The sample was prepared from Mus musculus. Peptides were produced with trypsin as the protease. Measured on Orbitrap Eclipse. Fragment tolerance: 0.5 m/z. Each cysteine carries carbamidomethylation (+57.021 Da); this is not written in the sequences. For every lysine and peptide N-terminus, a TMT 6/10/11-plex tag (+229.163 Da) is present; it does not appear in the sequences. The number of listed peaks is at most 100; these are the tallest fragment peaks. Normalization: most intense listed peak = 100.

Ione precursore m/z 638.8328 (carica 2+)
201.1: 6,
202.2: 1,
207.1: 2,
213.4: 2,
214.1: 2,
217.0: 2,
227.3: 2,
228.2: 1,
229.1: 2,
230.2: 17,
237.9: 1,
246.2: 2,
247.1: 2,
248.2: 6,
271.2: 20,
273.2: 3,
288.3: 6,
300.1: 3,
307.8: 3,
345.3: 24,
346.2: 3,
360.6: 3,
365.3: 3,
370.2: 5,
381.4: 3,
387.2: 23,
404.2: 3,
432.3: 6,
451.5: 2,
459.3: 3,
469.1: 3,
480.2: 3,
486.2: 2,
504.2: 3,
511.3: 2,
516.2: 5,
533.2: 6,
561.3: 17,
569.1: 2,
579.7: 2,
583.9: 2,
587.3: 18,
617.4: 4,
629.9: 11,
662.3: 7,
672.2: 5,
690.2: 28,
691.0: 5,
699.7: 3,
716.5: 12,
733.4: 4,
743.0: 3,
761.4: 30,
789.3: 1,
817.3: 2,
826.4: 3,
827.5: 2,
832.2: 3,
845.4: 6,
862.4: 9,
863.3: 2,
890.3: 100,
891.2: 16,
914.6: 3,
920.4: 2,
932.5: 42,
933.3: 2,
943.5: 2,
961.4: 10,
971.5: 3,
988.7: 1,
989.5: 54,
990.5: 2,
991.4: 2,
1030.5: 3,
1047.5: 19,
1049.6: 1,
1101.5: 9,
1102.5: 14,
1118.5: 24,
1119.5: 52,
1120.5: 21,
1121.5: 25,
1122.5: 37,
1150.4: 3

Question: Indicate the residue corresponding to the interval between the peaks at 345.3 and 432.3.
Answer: The gap is 87.0, which matches serine (S), residue mass 87.0.

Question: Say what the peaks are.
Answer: 288.3 (y(2)); 387.2 (y(3)); 516.2 (y(4)); 587.3 (y(5)); 716.5 (y(6)); 845.4 (y(7)); 932.5 (y(8)); 345.3 (b(1)); 432.3 (b(2)); 561.3 (b(3)); 690.2 (b(4)); 761.4 (b(5)); 890.3 (b(6)); 989.5 (b(7)); 1102.5 (b(8)); 271.2 (y(2)-NH3); 370.2 (y(3)-NH3); 672.2 (b(4)-H2O); 971.5 (b(7)-H2O); 404.2 (a(2)); 533.2 (a(3)); 662.3 (a(4)); 862.4 (a(6)); 629.9 (precursor-H2O++); 891.2 (b(6) isotope); 933.3 (y(8) isotope); 990.5 (b(7) isotope)

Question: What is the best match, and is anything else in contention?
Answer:
#1 DSEEAEVIR	0.99

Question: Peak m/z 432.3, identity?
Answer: The peak at m/z 432.3 belongs to b(2), i.e. the first 2 residues (DS), charge 1+.

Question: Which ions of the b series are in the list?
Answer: b1, b2, b3, b4, b5, b6, b7 and b8.

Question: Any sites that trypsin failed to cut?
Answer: No missed sites.

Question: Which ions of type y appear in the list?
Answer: y2, y3, y4, y5, y6, y7 and y8.